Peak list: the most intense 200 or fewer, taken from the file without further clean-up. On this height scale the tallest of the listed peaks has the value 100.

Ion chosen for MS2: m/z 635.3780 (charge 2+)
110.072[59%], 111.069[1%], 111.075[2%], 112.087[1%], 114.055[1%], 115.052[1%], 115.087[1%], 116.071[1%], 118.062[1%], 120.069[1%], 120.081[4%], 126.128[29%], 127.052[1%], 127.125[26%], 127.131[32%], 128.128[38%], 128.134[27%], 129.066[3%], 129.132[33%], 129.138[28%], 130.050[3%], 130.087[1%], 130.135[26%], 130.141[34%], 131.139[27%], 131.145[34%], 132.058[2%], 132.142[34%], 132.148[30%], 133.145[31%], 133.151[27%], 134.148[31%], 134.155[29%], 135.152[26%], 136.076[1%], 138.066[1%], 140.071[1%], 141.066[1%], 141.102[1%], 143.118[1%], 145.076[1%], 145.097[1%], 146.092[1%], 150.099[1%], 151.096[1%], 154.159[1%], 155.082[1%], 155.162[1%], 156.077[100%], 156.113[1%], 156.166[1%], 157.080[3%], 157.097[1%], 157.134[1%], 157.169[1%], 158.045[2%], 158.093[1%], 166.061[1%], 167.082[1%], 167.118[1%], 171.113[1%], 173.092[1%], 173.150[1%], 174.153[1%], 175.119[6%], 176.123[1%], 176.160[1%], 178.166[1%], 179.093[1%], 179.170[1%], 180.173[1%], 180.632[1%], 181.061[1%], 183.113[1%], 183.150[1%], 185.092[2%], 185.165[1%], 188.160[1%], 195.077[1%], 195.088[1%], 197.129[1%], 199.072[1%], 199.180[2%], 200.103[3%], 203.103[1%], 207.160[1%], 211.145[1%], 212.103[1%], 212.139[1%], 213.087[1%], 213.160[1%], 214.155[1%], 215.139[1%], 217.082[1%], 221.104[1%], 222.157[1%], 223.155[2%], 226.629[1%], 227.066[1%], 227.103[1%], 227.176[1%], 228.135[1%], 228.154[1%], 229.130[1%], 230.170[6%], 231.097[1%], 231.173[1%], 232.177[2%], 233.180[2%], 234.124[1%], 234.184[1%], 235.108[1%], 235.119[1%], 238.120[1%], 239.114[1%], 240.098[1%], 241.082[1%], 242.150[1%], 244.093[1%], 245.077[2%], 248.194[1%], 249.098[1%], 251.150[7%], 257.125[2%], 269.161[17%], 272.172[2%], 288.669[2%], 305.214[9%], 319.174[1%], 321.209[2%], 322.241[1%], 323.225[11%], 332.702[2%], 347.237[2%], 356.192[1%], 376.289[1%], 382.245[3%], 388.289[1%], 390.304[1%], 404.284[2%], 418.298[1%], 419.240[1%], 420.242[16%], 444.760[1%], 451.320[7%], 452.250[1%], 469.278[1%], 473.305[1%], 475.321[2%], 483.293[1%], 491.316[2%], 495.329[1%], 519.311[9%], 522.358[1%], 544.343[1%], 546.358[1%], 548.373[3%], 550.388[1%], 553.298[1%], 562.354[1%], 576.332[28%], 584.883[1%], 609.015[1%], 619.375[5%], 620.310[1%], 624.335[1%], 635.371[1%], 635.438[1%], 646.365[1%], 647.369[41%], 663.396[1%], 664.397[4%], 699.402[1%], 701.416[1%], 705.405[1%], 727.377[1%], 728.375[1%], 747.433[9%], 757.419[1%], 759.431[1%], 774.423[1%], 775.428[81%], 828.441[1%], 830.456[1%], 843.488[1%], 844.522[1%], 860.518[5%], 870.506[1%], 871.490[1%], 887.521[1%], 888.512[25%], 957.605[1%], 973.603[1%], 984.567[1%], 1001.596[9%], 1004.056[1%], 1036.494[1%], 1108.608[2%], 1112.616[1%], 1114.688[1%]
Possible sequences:
  [+304.2071]-DVGAQILLH (99%)
Modifications: a TMTpro tag on the N-terminus; Elemental formula: C51[13C]7H97N13[15N]2O16; Mass error: +0.1 ppm; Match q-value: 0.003; Protein match: Cytosolic non-specific dipeptidase (CNDP2, Q96KP4); Protein positions: 290-298; Taxon: Homo sapiens; Neutral mass: 1268.741 Da; Cleavage: one end was not made by the enzyme; Stretches of unproven order: none
What each peak is: 110.072: imm. H | 111.075: imm. H 13C | 126.128: reporter | 127.125: reporter | 127.131: reporter | 128.128: reporter | 128.134: reporter | 129.066: GA internal | 129.132: reporter | 129.138: reporter | 130.135: reporter | 130.141: reporter | 131.139: reporter | 131.145: reporter | 132.142: reporter | 132.148: reporter | 133.145: reporter | 133.151: reporter | 134.148: reporter | 134.155: reporter | 135.152: reporter | 138.066: y1-H2O | 156.077: y1 | 157.080: y1 13C | 157.097: VG internal | 199.180: IL-CO internal | 200.103: AQ internal | 214.155: QI-CO internal | 227.176: IL internal | 228.135: VGA internal | 242.150: QI internal | 251.150: y2-H2O | 257.125: GAQ internal | 269.161: y2 | 305.214: tag ion | 356.192: VGAQ internal | 382.245: y3 | 420.242: b1 | 491.316: a2 | 495.329: y4 | 519.311: b2 | 576.332: b3 | 619.375: a4 | 647.369: b4 | 747.433: a5 | 757.419: b5-H2O | 775.428: b5 | 860.518: a6 | 870.506: b6-H2O | 871.490: b6-NH3 | 888.512: b6 | 973.603: a7 | 984.567: b7-NH3 | 1001.596: b7 | 1114.688: b8

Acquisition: The sample was prepared from Homo sapiens. Peptides were produced with trypsin as the protease. Instrument of acquisition: Q Exactive HF-X. Fragment m/z values are singly charged equivalents where a charge could be assigned, and as recorded otherwise.